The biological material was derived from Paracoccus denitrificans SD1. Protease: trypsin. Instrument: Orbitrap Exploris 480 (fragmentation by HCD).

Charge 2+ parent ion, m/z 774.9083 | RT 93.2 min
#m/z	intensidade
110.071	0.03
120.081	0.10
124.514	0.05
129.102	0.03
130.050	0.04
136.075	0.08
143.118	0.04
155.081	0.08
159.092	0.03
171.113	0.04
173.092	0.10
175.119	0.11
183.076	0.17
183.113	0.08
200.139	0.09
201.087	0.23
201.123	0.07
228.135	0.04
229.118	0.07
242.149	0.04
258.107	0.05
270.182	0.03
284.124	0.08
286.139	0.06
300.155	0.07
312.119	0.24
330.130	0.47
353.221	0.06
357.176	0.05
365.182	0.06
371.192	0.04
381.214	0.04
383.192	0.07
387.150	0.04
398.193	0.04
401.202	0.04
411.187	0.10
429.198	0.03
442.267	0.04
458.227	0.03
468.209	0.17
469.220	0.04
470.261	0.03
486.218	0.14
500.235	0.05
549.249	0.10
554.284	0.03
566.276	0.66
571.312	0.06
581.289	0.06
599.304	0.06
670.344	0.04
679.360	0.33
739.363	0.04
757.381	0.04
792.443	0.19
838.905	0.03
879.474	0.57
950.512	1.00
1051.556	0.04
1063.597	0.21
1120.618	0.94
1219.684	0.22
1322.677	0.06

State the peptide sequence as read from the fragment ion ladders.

Precursor m/z 774.9083 at 2+ works out to 1547.802 Da neutral mass.

Here is the y series, read from the C-terminus and starting from water plus a proton (19.018):
y1 175.119: +156.101 = R
y3 469.220: +294.101 = a gap, perhaps F + M(+15.99), or M + Y
y4 566.276: +97.056 = P
y5 679.360: +113.084 = L/I
y6 792.443: +113.083 = L/I
y7 879.474: +87.031 = S
y8 950.512: +71.038 = A
y9 1063.597: +113.085 = L/I
y10 1120.618: +57.021 = G
y11 1219.684: +99.066 = V
MH+ - last y ion: 329.13 = a gap that this step does not resolve

b-ion series, N-terminus onward, starting at 1.007 (a proton):
b2 201.087: +200.080 = a gap, perhaps A + E, or C + P
b3 330.130: +129.043 = E
b4 429.198: +99.068 = V
b5 486.218: +57.020 = G
b6 599.304: +113.086 = L/I
b7 670.344: +71.040 = A

These steps get as far as (200.080 Da)EVGLASLLP(294.101 Da)R, leaving the gaps open. Any L could be I.

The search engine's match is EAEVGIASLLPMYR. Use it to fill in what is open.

200.080 Da is EA, whose residues add up to 200.080.
294.101 Da is MY, whose residues add up to 294.104.
The peptide's calculated mass is 1547.802 Da.

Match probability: 99%
Labelled peaks:
| m/z | ion |
|---|---|
| 950.512 | y8 |
| 1120.618 | y10 |
| 566.276 | y4 |
| 879.474 | y7 |
| 330.130 | b3 |
| 679.360 | y5 |
| 312.119 | b3-H2O |
| 201.087 | b2 |
| 1219.684 | y11 |
| 1063.597 | y9 |
| 792.443 | y6 |
| 183.076 | b2-H2O |
| 468.209 | b5-H2O |
| 486.218 | b5 |
| 175.119 | y1 |
| 549.249 | y4-NH3 |
| 411.187 | b4-H2O |
| 173.092 | a2 |
| 136.075 | imm Y |
| 183.113 | internal SL-H2O |
| 229.118 | internal EV |
| 300.155 | internal AEV |
| 201.123 | internal SL |
| 599.304 | b6 |
| 286.139 | internal EVG |
| 581.289 | b6-H2O |
| 571.312 | a6 |
| 357.176 | internal AEVG |
| 739.363 | b8-H2O |
| 401.202 | a4 |
| 171.113 | internal GI |
| 143.118 | internal GI-CO |
| 670.344 | b7 |
| 469.220 | y3 |
| 242.149 | internal GIA |
| 458.227 | a5 |
| 270.182 | internal VGI |
| 429.198 | b4 |